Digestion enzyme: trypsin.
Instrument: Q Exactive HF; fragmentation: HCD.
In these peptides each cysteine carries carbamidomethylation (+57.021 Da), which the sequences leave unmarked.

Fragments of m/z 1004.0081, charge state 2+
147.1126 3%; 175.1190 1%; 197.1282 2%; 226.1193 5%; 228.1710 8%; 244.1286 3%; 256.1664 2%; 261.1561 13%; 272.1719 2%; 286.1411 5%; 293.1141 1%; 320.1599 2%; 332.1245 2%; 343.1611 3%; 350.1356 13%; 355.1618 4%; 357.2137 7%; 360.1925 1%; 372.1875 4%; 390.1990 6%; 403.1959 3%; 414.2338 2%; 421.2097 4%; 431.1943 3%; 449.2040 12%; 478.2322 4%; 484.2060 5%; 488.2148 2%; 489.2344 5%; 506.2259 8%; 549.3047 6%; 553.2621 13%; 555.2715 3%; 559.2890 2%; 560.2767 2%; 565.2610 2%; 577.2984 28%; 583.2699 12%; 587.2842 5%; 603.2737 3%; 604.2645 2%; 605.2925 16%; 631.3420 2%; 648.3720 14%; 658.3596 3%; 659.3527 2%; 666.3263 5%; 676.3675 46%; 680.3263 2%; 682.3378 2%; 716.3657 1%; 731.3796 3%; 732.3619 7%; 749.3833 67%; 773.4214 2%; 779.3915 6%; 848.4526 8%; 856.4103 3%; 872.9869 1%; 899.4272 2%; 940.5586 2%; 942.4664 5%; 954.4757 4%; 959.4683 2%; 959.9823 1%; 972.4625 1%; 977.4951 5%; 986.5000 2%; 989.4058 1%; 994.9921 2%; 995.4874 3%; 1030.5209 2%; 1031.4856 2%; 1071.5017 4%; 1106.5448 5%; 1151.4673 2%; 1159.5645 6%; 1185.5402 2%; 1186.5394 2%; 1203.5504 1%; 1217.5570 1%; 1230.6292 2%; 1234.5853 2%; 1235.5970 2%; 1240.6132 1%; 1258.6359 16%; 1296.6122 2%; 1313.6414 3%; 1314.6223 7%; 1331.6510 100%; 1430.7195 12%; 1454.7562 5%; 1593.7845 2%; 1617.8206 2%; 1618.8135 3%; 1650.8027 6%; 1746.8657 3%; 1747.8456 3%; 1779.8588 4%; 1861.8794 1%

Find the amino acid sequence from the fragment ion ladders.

Precursor m/z 1004.0081 at 2+ works out to 2006.002 Da neutral mass.

The y ions, taken from the C-terminus, build up from water plus a proton (19.018):
y1 147.1126: +128.0948 = K
y2 261.1561: +114.0435 = N
y3 390.1990: +129.0429 = E
y4 553.2621: +163.0631 = Y
y6 749.3833: +196.1212 = possibly P + V
y7 848.4526: +99.0693 = V
y8 977.4951: +129.0425 = E
y9 1106.5448: +129.0497 = E
y11 1331.6510: +225.1062 = possibly P + Q
y12 1430.7195: +99.0685 = V
y13 1593.7845: +163.0650 = Y
y14 1650.8027: +57.0182 = G
y15 1779.8588: +129.0561 = E
What is left from the last y ion to MH+: 227.15 = possibly A + R, or K + V

b series, read from the N-terminus, beginning at a proton (1.007):
b2 228.1710: +227.1637 = possibly K + V
b3 357.2137: +129.0427 = E
b4 414.2338: +57.0201 = G
b5 577.2984: +163.0646 = Y
b6 676.3675: +99.0691 = V
b7 773.4214: +97.0539 = P
b9 1030.5209: +257.0995 = possibly A + W, or C(+57.02) + P, or E + Q
b10 1159.5645: +129.0436 = E
b11 1258.6359: +99.0714 = V
b13 1454.7562: +196.1203 = possibly P + V
b14 1617.8206: +163.0644 = Y
b15 1746.8657: +129.0451 = E
From the last b ion to the whole peptide (MH+, less water): 242.13 = possibly E + L/I, or K + N

Across the two ladders, b 773.4214 to the complement of y 1106.5448: 128.05 = Q

The steps fix {227.1637}EGYVPQEEV{196.1203}YENK, where a mass stands for residues that they leave open.

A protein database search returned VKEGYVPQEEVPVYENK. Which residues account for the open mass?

227.1637: VK, 227.163 by calculation
196.1203: PV, 196.121 by calculation
Whole peptide: calculated 2006.000 Da, measured 2006.002.

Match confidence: very high, 99%
Fragment assignments:
1331.65 → y11
749.38 → y6
676.37 → b6
577.30 → b5
1258.64 → b11
648.37 → a6
553.26 → y4
261.16 → y2
350.14 → internal EGY
449.20 → internal EGYV
1430.72 → y12
583.27 → internal PQEEV
848.45 → y7
228.17 → b2
506.23 → internal VYEN
732.36 → y6-17
357.21 → b3
1314.62 → y11-17
549.30 → a5
1159.56 → b10
390.20 → y3
1650.80 → y14
666.33 → y11(2+)
1454.76 → b13
226.12 → internal PQ
484.21 → internal PQEE
1106.54 → y9
489.23 → internal PVYE
977.50 → y8
478.23 → internal KEGY
1779.86 → y15
372.19 → y3-18
355.16 → internal PQE
954.48 → y16(2+)
1313.64 → y11-18
658.36 → b6-18
995.49 → precursor-17(2+)
731.38 → y6-18
244.13 → y2-17
147.11 → y1
603.27 → internal PVYEN
1618.81 → b14 M+1
1746.87 → b15
197.13 → internal VP
1030.52 → b9
559.29 → b5-18
320.16 → internal GYV
1593.78 → y13
560.28 → b5-17
1617.82 → b14
414.23 → b4
773.42 → b7
680.33 → internal PQEEVP
332.12 → internal EGY-18
1240.61 → b11-18
360.19 → internal YVP
293.11 → internal YE